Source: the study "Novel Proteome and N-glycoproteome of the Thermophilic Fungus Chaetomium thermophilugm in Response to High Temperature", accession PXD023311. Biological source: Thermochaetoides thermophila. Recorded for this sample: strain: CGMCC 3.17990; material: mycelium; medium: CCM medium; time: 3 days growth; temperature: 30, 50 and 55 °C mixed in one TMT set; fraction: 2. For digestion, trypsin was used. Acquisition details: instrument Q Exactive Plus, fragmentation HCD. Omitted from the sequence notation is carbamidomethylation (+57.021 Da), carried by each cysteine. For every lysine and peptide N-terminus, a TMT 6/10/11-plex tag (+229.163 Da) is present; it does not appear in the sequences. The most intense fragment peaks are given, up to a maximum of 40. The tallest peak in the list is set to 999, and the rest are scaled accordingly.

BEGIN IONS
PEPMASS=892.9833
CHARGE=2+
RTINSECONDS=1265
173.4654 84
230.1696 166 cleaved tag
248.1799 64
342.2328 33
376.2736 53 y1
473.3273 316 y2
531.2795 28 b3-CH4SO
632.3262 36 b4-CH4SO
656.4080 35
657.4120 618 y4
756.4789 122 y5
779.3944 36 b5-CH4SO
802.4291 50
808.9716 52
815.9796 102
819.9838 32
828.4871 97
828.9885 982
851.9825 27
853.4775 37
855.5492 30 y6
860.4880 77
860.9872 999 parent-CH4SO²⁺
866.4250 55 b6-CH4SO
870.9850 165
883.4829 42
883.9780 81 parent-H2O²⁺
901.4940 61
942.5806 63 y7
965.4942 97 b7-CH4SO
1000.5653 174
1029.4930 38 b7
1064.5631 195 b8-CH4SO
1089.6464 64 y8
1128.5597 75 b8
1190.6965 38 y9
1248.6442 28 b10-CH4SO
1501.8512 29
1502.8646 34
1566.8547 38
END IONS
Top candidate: M(+15.99)M(+15.99)ATFSVVPSPK
Certainty: 99%
Mods: oxidation on M1 and oxidation on M2; Calculated mass: 1783.9618 Da; Error: -5.5 ppm; Cleavages seen: 8 of 11; Protein match: Tubulin beta chain (CTHT_0041050, G0SA54); Protein's organism: Chaetomium thermophilum; Measured neutral mass: 1783.952 Da